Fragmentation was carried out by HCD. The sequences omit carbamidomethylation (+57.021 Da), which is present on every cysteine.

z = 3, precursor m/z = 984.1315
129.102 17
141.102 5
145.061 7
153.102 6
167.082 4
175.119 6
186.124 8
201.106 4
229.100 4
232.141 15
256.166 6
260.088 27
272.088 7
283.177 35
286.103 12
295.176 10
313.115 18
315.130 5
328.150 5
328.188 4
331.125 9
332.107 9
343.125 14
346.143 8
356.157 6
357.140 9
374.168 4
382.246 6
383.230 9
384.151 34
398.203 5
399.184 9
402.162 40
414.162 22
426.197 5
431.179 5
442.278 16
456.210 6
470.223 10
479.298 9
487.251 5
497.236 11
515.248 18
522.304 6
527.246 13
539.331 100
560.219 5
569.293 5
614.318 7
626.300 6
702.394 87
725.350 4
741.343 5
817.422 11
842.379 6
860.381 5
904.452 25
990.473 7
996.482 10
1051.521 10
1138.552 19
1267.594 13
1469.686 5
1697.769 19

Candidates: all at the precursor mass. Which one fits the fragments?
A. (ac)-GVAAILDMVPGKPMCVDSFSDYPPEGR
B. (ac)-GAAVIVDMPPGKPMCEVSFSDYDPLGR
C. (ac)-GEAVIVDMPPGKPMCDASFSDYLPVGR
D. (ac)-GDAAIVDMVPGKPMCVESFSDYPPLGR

Best fit: D
Matched fragment ions of the b and y series: 2 for A, 3 for B, 4 for C and 14 for D.

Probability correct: 98%
Annotation:
ion	m/z
y(1)	175.119
internal-GK	186.124
internal-PM-28	201.106
internal-PM	229.100
y(2)	232.141
internal-AAI	256.166
internal-PGK	283.177
b(3)	286.103
internal-IVD	328.188
internal-VDM	346.143
b(4)	357.140
internal-VPGK	382.246
y(4)	442.278
b(5)	470.223
y(5)-17	522.304
y(5)	539.331
b(6)	569.293
y(6)	702.394
y(7)	817.422
y(8)	904.452
y(9)	1051.521
y(10)	1138.552
y(11)	1267.594